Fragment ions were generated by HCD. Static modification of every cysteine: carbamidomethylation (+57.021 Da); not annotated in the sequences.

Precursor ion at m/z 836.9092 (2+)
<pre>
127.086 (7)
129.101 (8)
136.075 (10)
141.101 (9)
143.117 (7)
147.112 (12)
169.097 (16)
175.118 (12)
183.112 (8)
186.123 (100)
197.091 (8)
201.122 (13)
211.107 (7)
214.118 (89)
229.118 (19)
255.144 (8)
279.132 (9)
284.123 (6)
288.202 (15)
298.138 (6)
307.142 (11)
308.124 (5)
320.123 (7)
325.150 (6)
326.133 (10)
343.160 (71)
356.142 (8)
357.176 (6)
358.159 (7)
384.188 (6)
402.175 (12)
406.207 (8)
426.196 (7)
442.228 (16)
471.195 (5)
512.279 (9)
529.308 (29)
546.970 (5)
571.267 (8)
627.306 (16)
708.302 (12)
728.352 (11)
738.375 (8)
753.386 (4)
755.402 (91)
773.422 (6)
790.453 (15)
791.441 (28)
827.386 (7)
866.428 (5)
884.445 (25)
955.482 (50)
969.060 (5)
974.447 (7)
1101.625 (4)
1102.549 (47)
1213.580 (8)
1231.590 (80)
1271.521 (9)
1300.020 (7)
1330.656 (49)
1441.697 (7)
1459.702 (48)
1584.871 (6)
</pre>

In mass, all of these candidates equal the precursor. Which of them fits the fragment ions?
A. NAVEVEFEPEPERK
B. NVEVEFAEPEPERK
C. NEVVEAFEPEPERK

Option B.

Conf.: very high, 99%
Peak identities:
ion	m/z
y1-H2O	129.10
y1	147.11
a2	186.12
b2-NH3	197.09
VE-CO internal	201.12
VE-H2O internal	211.11
b2	214.12
VE internal	229.12
AEP internal	298.14
b3-H2O	325.15
b3-NH3	326.13
b3	343.16
EPE internal	356.14
EVE internal	358.16
b4	442.23
y4-NH3	512.28
y4	529.31
b5	571.27
y6-NH3	738.38
y6	755.40
y7-H2O	866.43
y7	884.45
y8	955.48
y9	1102.55
y10-H2O	1213.58
y10	1231.59
y11	1330.66
y12-H2O	1441.70
y12	1459.70